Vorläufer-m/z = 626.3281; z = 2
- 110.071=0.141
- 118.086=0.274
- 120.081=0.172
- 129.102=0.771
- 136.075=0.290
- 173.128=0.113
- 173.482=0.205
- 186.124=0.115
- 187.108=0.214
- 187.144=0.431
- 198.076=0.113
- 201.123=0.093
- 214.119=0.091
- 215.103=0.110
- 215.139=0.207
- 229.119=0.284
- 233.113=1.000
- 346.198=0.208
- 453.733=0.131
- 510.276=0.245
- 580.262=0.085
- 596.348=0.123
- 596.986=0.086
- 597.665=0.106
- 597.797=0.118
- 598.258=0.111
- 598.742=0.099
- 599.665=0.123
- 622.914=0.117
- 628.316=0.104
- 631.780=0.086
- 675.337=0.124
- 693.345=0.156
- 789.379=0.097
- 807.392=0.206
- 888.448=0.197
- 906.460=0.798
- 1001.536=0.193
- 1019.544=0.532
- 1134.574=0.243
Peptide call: TLYDSINVIDV (99%)
Mods: none
Formula: C56H90N12O20
Calculated monoisotopic mass: 1250.6394 Da
Bonds covered: 7 of 10
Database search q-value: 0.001
Protein match: Geranylgeranyl transferase type-2 subunit beta (RABGGTB, P53611)
Residues: 106-116
Species: Homo sapiens
Measured neutral mass: 1250.642 Da
Residues whose order the peaks leave open: T1-L2, Y3-S5
Marked peaks: 118.086 (y1) | 233.113 (y2) | 346.198 (y3) | 215.139 (b2) | 580.262 (b5) | 693.345 (b6) | 807.392 (b7) | 906.460 (b8) | 1019.544 (b9) | 1134.574 (b10) | 215.103 (y2-H2O) | 675.337 (b6-H2O) | 789.379 (b7-H2O) | 888.448 (b8-H2O) | 1001.536 (b9-H2O) | 187.144 (a2) | 173.128 (SI-CO internal) | 186.124 (NV-CO internal) | 201.123 (SI internal) | 214.119 (NV internal) | 229.119 (ID internal) | 136.075 (imm(Y))

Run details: The sample originates from Homo sapiens. Recorded for this sample: run type: fraction series; strain: SK-N-MC expressing HLA-A*02:01; material: cells; health: Ewing sarcoma; treatment: interferon gamma; dose: 100 IU/mL; time: 24 h; extract: HLA class I peptides (bb7.2 immunoprecipitation); fraction: 7. Enzyme: none (no digestion step). MS/MS on Orbitrap Fusion, fragmentation by HCD.